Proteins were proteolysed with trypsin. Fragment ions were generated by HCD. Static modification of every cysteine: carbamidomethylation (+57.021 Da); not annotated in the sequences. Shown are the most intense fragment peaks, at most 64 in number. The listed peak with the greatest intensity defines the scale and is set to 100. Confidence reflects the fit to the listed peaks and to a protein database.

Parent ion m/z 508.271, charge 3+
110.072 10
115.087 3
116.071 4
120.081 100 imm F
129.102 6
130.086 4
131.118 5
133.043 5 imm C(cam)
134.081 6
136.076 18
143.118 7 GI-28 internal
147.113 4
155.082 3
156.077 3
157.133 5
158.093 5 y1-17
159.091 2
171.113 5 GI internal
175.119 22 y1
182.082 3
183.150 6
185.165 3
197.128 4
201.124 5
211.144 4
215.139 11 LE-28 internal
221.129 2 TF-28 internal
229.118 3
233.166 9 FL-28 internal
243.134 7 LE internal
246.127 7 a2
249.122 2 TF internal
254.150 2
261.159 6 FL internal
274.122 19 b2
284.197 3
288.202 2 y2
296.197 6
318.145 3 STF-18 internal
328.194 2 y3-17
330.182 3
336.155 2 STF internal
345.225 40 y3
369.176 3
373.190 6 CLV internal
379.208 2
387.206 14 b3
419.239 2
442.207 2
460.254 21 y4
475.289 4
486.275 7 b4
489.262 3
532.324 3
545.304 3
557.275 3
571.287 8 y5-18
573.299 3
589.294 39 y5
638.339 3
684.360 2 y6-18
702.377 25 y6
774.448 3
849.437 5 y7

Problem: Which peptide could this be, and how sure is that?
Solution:
1) LCLVSTFLEDGIR, probability 0.99